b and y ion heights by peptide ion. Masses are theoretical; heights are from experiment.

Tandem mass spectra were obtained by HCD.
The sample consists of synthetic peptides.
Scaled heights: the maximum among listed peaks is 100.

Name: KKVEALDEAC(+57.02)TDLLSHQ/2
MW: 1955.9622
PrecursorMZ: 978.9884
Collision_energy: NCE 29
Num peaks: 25
147.08 100 y(1)
257.20 41 b(2)
284.14 66 y(2)
356.27 40 b(3)
371.17 68 y(3)
484.25 28 y(4)
485.31 22 b(4)
556.35 39 b(5)
597.34 35 y(5)
669.43 48 b(6)
712.36 13 y(6)
784.46 34 b(7)
813.41 17 y(7)
837.42 14 b(15)++
905.95 94 b(16)++
913.50 15 b(8)
914.94 42 y(16)++
973.44 22 y(8)
984.54 28 b(9)
1044.48 36 y(9)
1173.52 19 y(10)
1245.61 13 b(11)
1288.55 31 y(11)
1360.64 19 b(12)
1472.67 15 y(13)

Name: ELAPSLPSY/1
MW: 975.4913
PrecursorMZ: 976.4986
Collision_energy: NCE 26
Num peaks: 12
243.13 3 b(2)
269.11 2 y(2)
314.17 10 b(3)
366.17 92 y(3)
411.22 3 b(4)
479.25 15 y(4)
498.26 15 b(5)
611.34 81 b(6)
663.33 100 y(6)
708.39 3 b(7)
734.37 22 y(7)
795.42 3 b(8)

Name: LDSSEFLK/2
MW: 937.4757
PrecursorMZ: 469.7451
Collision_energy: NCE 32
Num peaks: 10
147.11 18 y(1)
229.12 46 b(2)
260.20 30 y(2)
316.15 2 b(3)
407.27 28 y(3)
536.31 10 y(4)
623.34 17 y(5)
679.29 3 b(6)
710.37 100 y(6)
825.40 93 y(7)

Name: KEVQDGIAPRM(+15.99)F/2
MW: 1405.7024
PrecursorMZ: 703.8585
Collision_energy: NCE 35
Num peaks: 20
166.09 6 y(1)
258.14 66 b(2)
313.12 12 y(2)
357.21 97 b(3)
469.22 6 y(3)
547.80 16 b(10)++
566.28 94 y(4)
600.30 56 b(5)
621.32 6 b(11)++
637.31 94 y(5)
657.32 6 b(6)
750.40 16 y(6)
770.40 25 b(7)
807.42 100 y(7)
841.44 34 b(8)
922.45 75 y(8)
938.49 9 b(9)
1050.50 56 y(9)
1149.57 47 y(10)
1278.61 19 y(11)

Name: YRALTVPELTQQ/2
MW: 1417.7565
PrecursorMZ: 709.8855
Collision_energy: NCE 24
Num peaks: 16
147.08 54 y(1)
275.14 15 y(2)
376.18 15 y(3)
489.27 4 y(4)
504.29 4 b(4)
522.30 8 b(9)++
572.82 8 b(10)++
605.34 8 b(5)
628.35 4 y(11)++
636.85 8 b(11)++
704.41 100 b(6)
715.36 69 y(6)
930.50 12 b(8)
1043.59 19 b(9)
1144.64 19 b(10)
1272.69 12 b(11)

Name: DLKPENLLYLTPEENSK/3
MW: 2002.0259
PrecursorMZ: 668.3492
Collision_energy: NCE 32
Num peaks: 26
147.11 2 y(1)
229.12 2 b(2)
234.14 3 y(2)
348.19 9 y(3)
349.18 3 b(6)++
352.17 27 y(6)++
357.21 2 b(3)
402.69 8 y(7)++
405.72 7 b(7)++
462.26 6 b(8)++
477.23 12 y(4)
543.80 2 b(9)++
583.31 3 b(5)
606.27 9 y(5)
650.86 2 b(11)++
697.35 25 b(6)
703.33 100 y(6)
775.39 1 y(13)++
804.37 44 y(7)
810.44 46 b(7)
917.46 20 y(8)
923.52 29 b(8)
1080.52 24 y(9)
1086.58 14 b(9)
1193.60 2 y(10)
1199.67 2 b(10)

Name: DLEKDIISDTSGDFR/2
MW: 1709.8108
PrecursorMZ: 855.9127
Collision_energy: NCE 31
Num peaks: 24
175.12 9 y(1)
229.12 33 b(2)
322.19 100 y(2)
358.16 13 b(3)
437.21 1 y(3)
486.26 13 b(4)
494.24 3 y(4)
601.28 54 b(5)
677.34 25 y(12)++
682.32 32 y(6)
714.37 28 b(6)
741.86 8 y(13)++
797.34 15 y(7)
798.40 5 y(14)++
827.45 9 b(7)
884.37 73 y(8)
914.48 1 b(8)
997.46 62 y(9)
1029.51 3 b(9)
1110.54 30 y(10)
1225.57 53 y(11)
1353.66 11 y(12)
1389.64 5 b(13)
1482.71 3 y(13)